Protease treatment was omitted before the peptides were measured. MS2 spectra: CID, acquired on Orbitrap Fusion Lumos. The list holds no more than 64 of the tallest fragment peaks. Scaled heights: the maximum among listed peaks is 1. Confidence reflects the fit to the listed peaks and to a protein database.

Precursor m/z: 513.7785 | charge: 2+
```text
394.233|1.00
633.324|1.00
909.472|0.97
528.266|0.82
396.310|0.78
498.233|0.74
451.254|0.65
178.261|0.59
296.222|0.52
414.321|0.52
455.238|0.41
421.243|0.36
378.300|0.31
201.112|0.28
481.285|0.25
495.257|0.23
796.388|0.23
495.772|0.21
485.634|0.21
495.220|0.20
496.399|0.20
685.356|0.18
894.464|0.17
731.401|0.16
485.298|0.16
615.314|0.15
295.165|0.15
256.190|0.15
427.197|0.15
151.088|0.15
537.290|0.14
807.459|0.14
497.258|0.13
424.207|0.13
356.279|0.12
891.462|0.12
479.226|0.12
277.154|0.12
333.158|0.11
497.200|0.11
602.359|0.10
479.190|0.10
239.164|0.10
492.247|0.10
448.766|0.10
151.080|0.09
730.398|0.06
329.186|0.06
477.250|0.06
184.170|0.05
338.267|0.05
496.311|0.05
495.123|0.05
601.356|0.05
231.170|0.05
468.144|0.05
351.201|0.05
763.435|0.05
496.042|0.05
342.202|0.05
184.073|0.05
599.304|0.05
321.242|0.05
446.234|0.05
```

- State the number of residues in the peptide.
  Number of residues: 9.

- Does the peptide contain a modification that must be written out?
  None to report.

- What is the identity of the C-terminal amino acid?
  Valine (V)

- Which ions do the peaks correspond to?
  231.170 is y2 +LV, 394.233 is y3 +Y, 685.356 is y6 +SGF, 342.202 is b3 +EVI, 633.324 is b6 +SGF, 796.388 is b7 +Y, 909.472 is b8 +L, 615.314 is b6-H2O, 891.462 is b8-H2O

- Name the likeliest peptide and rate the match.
  EVISGFYLV
Confidence: confident, 99%
Another precursor seems to contribute: TVTSVLEYL (2+, m/z 512.78): 295.165 is y2, 424.207 is y3, 537.290 is y4, 601.356 is b6, 730.398 is b7